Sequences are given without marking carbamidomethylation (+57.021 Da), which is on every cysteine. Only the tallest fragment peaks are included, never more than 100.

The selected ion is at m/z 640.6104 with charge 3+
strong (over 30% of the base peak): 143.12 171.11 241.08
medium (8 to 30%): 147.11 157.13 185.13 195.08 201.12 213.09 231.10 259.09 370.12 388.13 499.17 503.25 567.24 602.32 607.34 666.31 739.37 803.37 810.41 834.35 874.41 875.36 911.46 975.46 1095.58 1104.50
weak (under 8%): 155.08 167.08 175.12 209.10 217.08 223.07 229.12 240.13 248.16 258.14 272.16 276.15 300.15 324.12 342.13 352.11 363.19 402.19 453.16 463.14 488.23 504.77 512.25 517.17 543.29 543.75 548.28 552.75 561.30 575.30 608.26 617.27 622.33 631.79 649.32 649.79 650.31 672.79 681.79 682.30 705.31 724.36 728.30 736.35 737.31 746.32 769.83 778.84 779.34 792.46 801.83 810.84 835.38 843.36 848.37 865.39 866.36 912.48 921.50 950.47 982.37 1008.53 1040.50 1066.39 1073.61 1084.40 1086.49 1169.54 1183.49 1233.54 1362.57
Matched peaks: a2 = 143.12 | y1 = 147.11 | b2 = 171.11 | int(VE-CO) = 201.12 | int(AH) = 209.10 | int(ET-H2O) = 213.09 | int(SE) = 217.08 | int(VE) = 229.12 | int(ET) = 231.10 | int(EE-H2O) = 241.08 | y2-H2O = 258.14 | int(EE) = 259.09 | a3 = 272.16 | y2 = 276.15 | b3 = 300.15 | y3 = 363.19 | int(EEE-H2O) = 370.12 | int(EEE) = 388.13 | y7++ = 402.19 | y9++ = 488.23 | y5-CH4SO = 503.25 | int(EEEE) = 517.17 | y10-H2O++ = 543.75 | y10++ = 552.75 | y5 = 567.24 | y6-CH4SO = 602.32 | y11-H2O++ = 608.26 | y11++ = 617.27 | y12-CH4SO++ = 649.79 | y6 = 666.31 | y12-H2O++ = 672.79 | y12++ = 681.79 | y12++ isotope = 682.30 | y13-H2O++ = 737.31 | y7-CH4SO = 739.37 | y13++ = 746.32 | y14-CH4SO++ = 778.84 | y14-CH4SO++ isotope = 779.34 | y14-H2O++ = 801.83 | y7 = 803.37 | y8-CH4SO = 810.41 | y14++ = 810.84 | y15-CH4SO++ = 843.36 | y15-H2O++ = 866.36 | y8 = 874.41 | y15++ = 875.36 | y9-CH4SO = 911.46 | y9 = 975.46 | y10-CH4SO = 1040.50 | y10-H2O = 1086.49 | y10 = 1104.50 | y11-CH4SO = 1169.54 | y11 = 1233.54 | y12 = 1362.57
Best hit: AVEEEEEETAHVGM(ox)SEK [99%]
Modifications: oxidation on M14
Chemical formula: C77H122N20O35S
Calculated monoisotopic mass: 1918.8102 Da
Error: -0.4 ppm
Explained intensity: 74%
Backbone bonds with an ion: 14 of 16
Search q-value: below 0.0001
Precursor neutral mass: 1918.809 Da

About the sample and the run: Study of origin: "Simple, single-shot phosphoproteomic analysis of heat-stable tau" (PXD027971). Species in the dataset: Macaca mulatta and Rattus norvegicus. Experimental condition: material: dorsolateral prefrontal cortex; time: 15.5 years of age; age group: young; extract: heat-stable fraction, total lysate (unenriched). The proteins were cleaved with trypsin. Mass spectrometer: Q Exactive.